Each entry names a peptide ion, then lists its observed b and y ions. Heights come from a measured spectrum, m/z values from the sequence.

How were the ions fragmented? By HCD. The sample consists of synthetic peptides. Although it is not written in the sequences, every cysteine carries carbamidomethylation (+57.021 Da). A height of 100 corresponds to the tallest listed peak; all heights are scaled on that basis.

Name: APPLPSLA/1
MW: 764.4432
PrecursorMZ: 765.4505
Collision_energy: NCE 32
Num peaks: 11
169.097 45 b2
203.139 9 y2
266.150 95 b3
290.171 6 y3
379.234 61 b4
387.224 100 y4
476.287 6 b5
563.319 6 b6
597.361 27 y6
676.403 18 b7
694.413 78 y7

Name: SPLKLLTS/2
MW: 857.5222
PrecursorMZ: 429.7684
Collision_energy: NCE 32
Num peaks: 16
106.050 91 y1
185.092 64 b2
207.098 100 y2
270.181 15 b5 2+
298.176 26 b3
320.182 4 y3
377.247 30 b7 2+
386.252 92 y7 2+
426.271 27 b4
433.266 5 y4
539.355 68 b5
561.361 57 y5
652.439 41 b6
674.445 52 y6
753.487 15 b7
771.497 8 y7

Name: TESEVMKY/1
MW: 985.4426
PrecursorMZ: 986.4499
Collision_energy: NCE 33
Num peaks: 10
231.098 47 b2
310.176 66 y2
318.130 25 b3
441.217 45 y3
447.172 100 b4
540.285 13 y4
546.241 39 b5
669.328 5 y5
677.281 8 b6
756.360 12 y6

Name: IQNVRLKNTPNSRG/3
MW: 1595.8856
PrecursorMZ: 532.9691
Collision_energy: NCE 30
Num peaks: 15
242.150 16 b2
316.162 24 y6 2+
356.193 2 b3
373.183 3 y7 2+
426.774 5 b7 2+
483.796 21 b8 2+
530.268 3 y5
571.823 5 y10 2+
621.357 10 y11 2+
631.316 35 y6
678.379 100 y12 2+
742.408 62 y13 2+
745.359 11 y7
852.541 10 b7
966.584 6 b8

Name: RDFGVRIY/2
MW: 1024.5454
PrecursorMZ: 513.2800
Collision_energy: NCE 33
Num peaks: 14
182.081 57 y1
272.135 33 b2
295.165 14 y2
366.201 100 b6 2+
419.204 7 b3
422.743 15 b7 2+
451.266 4 y3
476.225 31 b4
550.335 4 y4
575.294 33 b5
607.356 17 y5
731.395 3 b6
754.425 61 y6
869.452 29 y7

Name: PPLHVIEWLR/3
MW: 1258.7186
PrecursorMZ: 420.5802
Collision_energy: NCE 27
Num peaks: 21
175.119 15 y1
223.132 17 b4 2+
272.666 21 b5 2+
288.203 9 y2
308.197 6 b3
329.208 7 b6 2+
358.708 3 y5 2+
393.729 7 b7 2+
445.256 90 b4
474.282 44 y3
476.772 51 y7 2+
533.314 8 y8 2+
544.324 43 b5
581.840 50 y9 2+
603.325 100 y4
657.408 4 b6
716.409 66 y5
786.451 4 b7
815.477 24 y6
952.536 9 y7
1065.620 1 y8

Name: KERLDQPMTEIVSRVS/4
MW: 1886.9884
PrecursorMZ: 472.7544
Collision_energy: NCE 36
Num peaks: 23
106.050 9 y1
205.118 2 y2
258.145 1 b2
274.164 9 y5 2+
321.682 2 b5 2+
330.706 2 y6 2+
361.219 7 y3
367.190 2 b9 3+
385.711 22 b6 2+
434.238 23 b7 2+
448.251 98 y4
499.758 21 b8 2+
547.320 100 y5
550.282 17 b9 2+
614.803 36 b10 2+
642.357 7 b5
660.404 21 y6
671.345 5 b11 2+
770.416 12 b6
789.446 4 y7
890.494 2 y8
998.509 2 b8
1228.599 2 b10